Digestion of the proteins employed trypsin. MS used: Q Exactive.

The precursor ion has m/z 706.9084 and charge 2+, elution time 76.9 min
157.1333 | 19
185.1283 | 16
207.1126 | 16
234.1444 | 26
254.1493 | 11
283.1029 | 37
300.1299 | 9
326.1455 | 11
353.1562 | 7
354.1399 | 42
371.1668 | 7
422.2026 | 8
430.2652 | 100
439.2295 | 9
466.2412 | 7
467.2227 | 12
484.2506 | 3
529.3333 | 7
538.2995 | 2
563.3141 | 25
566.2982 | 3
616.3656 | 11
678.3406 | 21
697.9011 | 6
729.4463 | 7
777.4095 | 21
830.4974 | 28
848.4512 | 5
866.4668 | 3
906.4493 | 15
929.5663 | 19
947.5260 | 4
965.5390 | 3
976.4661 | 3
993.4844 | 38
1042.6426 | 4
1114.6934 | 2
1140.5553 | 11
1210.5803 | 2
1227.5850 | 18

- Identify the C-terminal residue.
  Lysine (K).

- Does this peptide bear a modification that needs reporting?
  No, nothing to report.

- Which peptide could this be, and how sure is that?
  QGNALVTLSVPVSK (99%)

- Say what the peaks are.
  {"y4": 430.2652, "b4-NH3": 354.1399, "b3-NH3": 283.1029, "y8": 830.4974, "y2": 234.1444, "y9": 929.5663, "b5-NH3": 467.2227, "y6": 616.3656, "b3": 300.1299, "b4-H2O": 353.1562, "y7": 729.4463, "y5": 529.3333, "b5-H2O": 466.2412, "b4": 371.1668, "prec-H2O^2": 697.9011, "y10": 1042.6426, "b10-H2O": 965.5390, "b6-NH3": 566.2982, "b9-H2O": 866.4668, "b5": 484.2506}
Looks chimeric with: ALSFSEVDSTSLR, charge 2, m/z 706.36; its peaks: b2 185.1283, y5 563.3141, y6 678.3406, y7 777.4095, y8 906.4493, y9 993.4844, y10 1140.5553, y11 1227.5850